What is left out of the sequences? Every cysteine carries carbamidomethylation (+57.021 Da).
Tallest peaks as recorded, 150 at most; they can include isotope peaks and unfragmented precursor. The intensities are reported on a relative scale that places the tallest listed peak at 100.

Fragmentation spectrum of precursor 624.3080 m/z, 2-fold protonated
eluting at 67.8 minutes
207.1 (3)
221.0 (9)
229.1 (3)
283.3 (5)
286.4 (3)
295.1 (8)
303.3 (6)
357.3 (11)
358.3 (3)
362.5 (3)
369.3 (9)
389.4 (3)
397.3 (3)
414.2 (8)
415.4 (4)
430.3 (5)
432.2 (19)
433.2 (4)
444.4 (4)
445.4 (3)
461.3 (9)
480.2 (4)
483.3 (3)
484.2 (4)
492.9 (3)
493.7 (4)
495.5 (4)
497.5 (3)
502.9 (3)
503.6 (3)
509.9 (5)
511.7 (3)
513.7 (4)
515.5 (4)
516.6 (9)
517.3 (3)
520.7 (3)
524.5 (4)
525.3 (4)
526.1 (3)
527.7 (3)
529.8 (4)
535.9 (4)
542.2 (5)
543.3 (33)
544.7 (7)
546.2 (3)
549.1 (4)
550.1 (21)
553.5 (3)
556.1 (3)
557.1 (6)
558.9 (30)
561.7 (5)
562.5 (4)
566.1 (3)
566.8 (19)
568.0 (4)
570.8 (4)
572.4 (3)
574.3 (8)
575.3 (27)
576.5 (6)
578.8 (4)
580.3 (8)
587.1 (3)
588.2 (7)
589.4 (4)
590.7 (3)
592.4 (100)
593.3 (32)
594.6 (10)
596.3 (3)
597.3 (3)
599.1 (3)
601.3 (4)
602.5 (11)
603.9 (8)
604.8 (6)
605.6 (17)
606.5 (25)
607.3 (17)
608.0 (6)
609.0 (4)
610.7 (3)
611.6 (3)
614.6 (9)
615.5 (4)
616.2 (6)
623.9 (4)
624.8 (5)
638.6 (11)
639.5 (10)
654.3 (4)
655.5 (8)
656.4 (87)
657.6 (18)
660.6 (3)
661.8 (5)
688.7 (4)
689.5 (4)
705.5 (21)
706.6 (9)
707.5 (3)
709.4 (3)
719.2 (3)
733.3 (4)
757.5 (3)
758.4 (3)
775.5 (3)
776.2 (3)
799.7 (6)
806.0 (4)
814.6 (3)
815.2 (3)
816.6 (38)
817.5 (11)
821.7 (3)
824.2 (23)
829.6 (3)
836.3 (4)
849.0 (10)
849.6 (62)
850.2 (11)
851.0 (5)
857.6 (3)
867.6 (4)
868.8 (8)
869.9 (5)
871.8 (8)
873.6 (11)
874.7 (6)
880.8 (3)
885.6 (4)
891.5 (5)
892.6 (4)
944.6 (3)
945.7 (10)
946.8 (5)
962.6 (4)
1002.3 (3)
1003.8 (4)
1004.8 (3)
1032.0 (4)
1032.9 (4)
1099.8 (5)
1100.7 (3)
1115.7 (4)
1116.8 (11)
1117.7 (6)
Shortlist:
  LDQWLCEK(carb)L: 90%
Chemical formula: C55H86N14O17S
Calculated monoisotopic mass: 1246.6016 Da
Error: -0.1 ppm
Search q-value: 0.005
Source protein: Alpha-lactalbumin (LALBA, P00711)
Protein positions: 134-142
Organism: Bos taurus
Residues the ladder does not order: L1-Q3, K8-L9
Assigned peaks:
303.3 y2
432.2 y3
592.4 y4
705.5 y5
891.5 y6
357.3 b3
543.3 b4
656.4 b5
816.6 b6
574.3 y4-H2O
873.6 y6-H2O
558.9 b8^2 or y8-H2O^2
358.3 b3 M+1
433.2 y3 M+1
593.3 y4 M+1
657.6 b5 M+1
706.6 y5 M+1
817.5 b6 M+1
874.7 y6-H2O M+1

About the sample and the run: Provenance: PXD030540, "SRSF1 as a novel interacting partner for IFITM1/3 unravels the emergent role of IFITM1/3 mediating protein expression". Material from Homo sapiens was analysed. The proteins underwent trypsin digestion. Data were collected with CID fragmentation on LTQ Orbitrap Elite. Expect fragment mass errors of up to 0.5 m/z.